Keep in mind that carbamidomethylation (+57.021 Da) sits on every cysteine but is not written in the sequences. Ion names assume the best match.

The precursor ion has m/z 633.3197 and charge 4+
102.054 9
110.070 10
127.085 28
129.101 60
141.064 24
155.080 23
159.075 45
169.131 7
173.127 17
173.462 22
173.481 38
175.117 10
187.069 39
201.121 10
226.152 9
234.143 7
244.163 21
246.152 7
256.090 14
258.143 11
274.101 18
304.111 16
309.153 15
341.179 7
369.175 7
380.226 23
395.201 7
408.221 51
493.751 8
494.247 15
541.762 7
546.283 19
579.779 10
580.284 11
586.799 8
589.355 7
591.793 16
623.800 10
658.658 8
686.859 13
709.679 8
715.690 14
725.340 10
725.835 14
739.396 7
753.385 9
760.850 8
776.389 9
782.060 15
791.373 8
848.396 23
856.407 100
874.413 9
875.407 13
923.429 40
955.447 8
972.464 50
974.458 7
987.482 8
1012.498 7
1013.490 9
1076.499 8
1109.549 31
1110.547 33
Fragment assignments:
mz,ion
102.054,imm E
110.070,imm H
129.101,y1-H2O
159.075,a2
187.069,b2
234.143,y2
256.090,b3-H2O
258.143,int SLG
274.101,b3
369.175,b4-H2O
541.762,y10-H2O²⁺
546.283,y5
586.799,y22⁴⁺
658.658,y18³⁺
760.850,y14²⁺
782.060,y22³⁺
875.407,y8
923.429,y17²⁺
955.447,y9-NH3
972.464,y9
987.482,y18²⁺
Rank 1: GESLGIKPVEAPDHQPTNNPNTSK (prob. 90%)
Modified residues: none | Monoisotopic mass: 2529.2459 Da | Precursor mass error: +1.5 ppm | Cleavages seen: 9 of 23 | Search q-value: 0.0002 | Measured neutral mass: 2529.250 Da
Likely also present: STDLGGCTANIR [z=2] - y1 175.117, b3 304.111, y7 791.373, y8 848.396, y10 1076.499

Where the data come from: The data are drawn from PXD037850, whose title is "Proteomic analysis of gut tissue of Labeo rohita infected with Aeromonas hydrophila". Sample origin: Labeo rohita. Conditions of this sample: material: intestine tissue; treatment: vehicle (PBS injection); time: 48 hours post infection. Enzymatic digestion was performed using trypsin. Spectra from Orbitrap Fusion, fragmentation method HCD.